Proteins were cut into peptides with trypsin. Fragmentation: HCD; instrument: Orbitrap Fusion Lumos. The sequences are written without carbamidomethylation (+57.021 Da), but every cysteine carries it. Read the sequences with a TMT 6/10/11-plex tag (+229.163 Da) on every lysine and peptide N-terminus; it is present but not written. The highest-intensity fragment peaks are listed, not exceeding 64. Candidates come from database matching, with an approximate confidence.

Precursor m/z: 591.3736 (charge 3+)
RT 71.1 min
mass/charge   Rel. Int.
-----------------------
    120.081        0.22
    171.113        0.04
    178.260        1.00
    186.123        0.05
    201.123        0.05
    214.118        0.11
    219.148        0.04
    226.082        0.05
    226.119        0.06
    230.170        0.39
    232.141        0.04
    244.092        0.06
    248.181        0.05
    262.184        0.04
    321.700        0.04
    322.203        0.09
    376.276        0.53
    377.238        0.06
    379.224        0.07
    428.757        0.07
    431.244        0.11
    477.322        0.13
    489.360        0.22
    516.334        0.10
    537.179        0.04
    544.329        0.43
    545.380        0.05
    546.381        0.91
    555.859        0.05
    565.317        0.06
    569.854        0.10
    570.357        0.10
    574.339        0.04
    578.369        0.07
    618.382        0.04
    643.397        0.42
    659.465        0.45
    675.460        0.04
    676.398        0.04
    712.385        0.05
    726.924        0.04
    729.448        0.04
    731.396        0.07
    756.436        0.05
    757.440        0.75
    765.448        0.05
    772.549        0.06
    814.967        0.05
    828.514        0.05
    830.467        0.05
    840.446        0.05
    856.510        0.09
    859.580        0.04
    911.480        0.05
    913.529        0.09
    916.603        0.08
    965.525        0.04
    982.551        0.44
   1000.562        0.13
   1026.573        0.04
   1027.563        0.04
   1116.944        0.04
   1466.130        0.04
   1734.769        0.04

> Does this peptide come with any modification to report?
No, nothing to report.

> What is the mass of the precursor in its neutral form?
Neutral mass = 3 × (m/z − 1.00728) = 1771.099 Da.

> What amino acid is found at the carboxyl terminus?
K (lysine).

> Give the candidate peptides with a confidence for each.
GGSIVNVGSIIGLK, probability 99%

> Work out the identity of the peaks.
171.113 IG internal; 186.123 VN-CO internal; 201.123 SI internal; 214.118 VN internal; 230.170 intact tag; 376.276 y1+; 431.244 b3+; 489.360 y2+; 516.334 a4+; 544.329 b4+; 546.381 y3+; 643.397 b5+; 659.465 y4+; 729.448 a6+; 757.440 b6+; 772.549 y5+; 828.514 a7+; 856.510 b7+; 859.580 y6+; 913.529 b8+; 916.603 y7+; 982.551 b9-H2O+; 1000.562 b9+